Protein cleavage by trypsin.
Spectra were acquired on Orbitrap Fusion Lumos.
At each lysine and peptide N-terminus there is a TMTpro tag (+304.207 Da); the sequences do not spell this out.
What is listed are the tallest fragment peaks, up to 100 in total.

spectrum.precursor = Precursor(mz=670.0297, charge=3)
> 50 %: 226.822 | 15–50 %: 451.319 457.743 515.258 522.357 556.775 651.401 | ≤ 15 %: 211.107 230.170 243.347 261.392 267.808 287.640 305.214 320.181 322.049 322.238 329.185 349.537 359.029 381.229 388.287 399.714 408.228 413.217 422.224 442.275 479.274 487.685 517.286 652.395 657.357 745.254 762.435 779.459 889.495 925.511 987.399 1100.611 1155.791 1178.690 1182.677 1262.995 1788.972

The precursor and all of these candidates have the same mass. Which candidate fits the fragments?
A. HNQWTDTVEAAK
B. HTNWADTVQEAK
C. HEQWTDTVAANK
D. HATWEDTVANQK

The answer is B.

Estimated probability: 0.99
Peak labels: 305.21 is whole tag; 320.18 is b3-H2O++; 329.19 is b3++; 381.23 is y4-H2O++; 413.22 is b4-H2O++; 422.22 is b4++; 442.28 is b1; 451.32 is y1; 457.74 is b5++; 515.26 is b6++; 522.36 is y2; 556.78 is b7-H2O++; 651.40 is y3; 657.36 is b3; 762.44 is y4-NH3; 779.46 is y4